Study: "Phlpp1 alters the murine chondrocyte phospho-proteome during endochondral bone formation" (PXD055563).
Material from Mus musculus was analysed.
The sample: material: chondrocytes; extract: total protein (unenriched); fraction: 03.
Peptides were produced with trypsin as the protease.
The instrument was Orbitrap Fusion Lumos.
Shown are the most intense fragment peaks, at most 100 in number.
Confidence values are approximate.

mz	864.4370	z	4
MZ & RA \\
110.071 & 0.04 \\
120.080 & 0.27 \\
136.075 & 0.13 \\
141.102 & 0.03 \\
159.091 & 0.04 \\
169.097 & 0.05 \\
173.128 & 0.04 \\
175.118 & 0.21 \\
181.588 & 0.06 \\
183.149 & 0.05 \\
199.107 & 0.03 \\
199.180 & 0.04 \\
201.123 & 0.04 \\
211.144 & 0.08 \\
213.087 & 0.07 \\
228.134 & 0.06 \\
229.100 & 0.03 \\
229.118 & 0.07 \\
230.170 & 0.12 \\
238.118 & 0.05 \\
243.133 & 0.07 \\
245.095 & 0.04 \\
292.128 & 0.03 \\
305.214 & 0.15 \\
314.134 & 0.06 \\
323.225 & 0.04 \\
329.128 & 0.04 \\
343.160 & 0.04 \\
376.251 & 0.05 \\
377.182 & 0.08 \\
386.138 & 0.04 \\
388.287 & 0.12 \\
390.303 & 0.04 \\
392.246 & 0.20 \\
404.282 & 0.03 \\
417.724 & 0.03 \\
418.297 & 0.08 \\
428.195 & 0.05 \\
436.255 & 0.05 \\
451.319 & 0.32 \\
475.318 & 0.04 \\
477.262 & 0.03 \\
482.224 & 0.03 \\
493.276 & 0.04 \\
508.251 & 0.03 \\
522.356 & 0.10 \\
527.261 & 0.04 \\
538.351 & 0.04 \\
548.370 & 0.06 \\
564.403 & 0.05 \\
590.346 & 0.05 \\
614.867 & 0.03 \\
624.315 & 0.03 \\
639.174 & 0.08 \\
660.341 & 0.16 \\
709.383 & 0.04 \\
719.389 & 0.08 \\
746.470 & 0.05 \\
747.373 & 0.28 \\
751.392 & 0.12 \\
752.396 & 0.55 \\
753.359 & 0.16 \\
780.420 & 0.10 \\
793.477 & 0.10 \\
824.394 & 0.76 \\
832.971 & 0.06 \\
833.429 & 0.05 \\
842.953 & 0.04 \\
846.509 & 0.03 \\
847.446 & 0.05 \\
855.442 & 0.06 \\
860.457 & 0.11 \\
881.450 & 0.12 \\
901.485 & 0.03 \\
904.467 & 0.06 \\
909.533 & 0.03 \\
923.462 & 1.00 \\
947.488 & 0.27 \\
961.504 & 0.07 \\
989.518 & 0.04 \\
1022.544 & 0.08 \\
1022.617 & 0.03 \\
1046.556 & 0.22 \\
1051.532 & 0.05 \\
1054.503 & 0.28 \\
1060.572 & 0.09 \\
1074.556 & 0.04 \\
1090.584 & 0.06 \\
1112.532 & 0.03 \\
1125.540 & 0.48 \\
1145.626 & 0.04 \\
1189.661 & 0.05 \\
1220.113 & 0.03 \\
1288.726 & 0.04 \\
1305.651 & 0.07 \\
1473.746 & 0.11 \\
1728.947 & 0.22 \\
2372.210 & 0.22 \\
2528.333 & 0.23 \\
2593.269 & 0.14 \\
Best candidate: [TMTpro]-MGMEAVMALLEATP[Oxidation]DTPAC[Carbamidomethyl]VVSLSGNQSVR
P(correct): 85%
Other possibilities: [TMTpro]-MGMEAVMALLEATPDTP[Oxidation]AC[Carbamidomethyl]VVSLSGNQSVR (5%)
PTMs: a TMTpro tag on the N-terminus, oxidation on P14 and carbamidomethylation on C19; Error: +7.3 ppm; Share of listed intensity explained: 46%; Protein match: ATP-dependent 6-phosphofructokinase, liver type (Pfkl, P12382); Taxon: Mus musculus
Explained peaks, assuming the first: 141.102 internal PA-CO; 169.097 internal PA; 173.128 internal SL-CO; 175.118 y1; 199.107 internal TP; 201.123 internal SL; 243.133 internal LE; 305.214 intact tag; 314.134 internal DTP; 329.128 internal PAC[Carbamidomethyl]; 428.195 internal PAC[Carbamidomethyl]V; 436.255 b1; 493.276 b2; 527.261 internal PAC[Carbamidomethyl]VV; 624.315 b3; 660.341 y6; 747.373 y7; 753.359 b4; 824.394 b5; 860.457 y8; 923.462 b6; 947.488 y9; 1046.556 y10; 1054.503 b7; 1125.540 b8; 1145.626 y11; 1305.651 y12; 1473.746 y14